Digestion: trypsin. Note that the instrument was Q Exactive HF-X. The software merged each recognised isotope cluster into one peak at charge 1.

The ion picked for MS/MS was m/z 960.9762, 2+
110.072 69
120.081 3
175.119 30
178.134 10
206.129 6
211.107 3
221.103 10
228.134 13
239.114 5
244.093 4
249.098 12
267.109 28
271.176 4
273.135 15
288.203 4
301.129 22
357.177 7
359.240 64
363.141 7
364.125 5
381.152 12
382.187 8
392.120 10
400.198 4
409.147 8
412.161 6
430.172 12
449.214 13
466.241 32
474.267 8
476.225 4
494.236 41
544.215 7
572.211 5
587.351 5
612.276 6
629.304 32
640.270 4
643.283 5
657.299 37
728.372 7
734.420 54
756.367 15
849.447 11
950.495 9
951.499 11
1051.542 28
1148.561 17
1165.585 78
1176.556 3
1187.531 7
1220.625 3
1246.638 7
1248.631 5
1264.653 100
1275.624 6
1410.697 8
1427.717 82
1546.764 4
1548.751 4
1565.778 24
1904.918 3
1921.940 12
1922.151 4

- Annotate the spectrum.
  110.07 = immonium H | 120.08 = immonium F | 175.12 = y1 | 211.11 = b2-17 | 228.13 = b2 | 239.11 = internal-EH-28 | 244.09 = internal-NE | 249.10 = internal-EH-18 | 267.11 = internal-EH | 271.18 = y2-17 | 273.14 = internal-HY-28 | 288.20 = y2 | 301.13 = internal-HY | 357.18 = b3 | 359.24 = y3 | 363.14 = internal-NEH-18 | 381.15 = internal-NEH | 400.20 = internal-HYV | 412.16 = internal-EHY-18 | 430.17 = internal-EHY | 466.24 = a4 | 474.27 = y4 | 476.23 = b4-18 | 494.24 = b4 | 544.22 = internal-NEHY | 587.35 = y5 | 629.30 = a5 | 640.27 = b5-17 | 657.30 = b5 | 728.37 = a6 | 734.42 = y6 | 756.37 = b6 | 849.45 = y7 | 950.50 = y8 | 1051.54 = y9 | 1148.56 = y10-17 | 1165.59 = y10 | 1187.53 = b10 | 1246.64 = y11-18 | 1264.65 = y11 | 1410.70 = y12-17 | 1427.72 = y12 | 1546.76 = y13-18

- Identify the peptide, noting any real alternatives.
  LNEHYVNTTDFLDAIR [high, 99%]

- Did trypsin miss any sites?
  None were missed.

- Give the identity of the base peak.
  For m/z 1264.653, the assignment is y11: the last 11 residues (VNTTDFLDAIR), charge 1+.

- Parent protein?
  Isocitrate dehydrogenase [NADP] (IDH2, A0A9F2R1W4), residues 375 to 390.

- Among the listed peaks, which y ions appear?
  y1, y2, y3, y4, y5, y6, y7, y8, y9, y10, y11 and y12.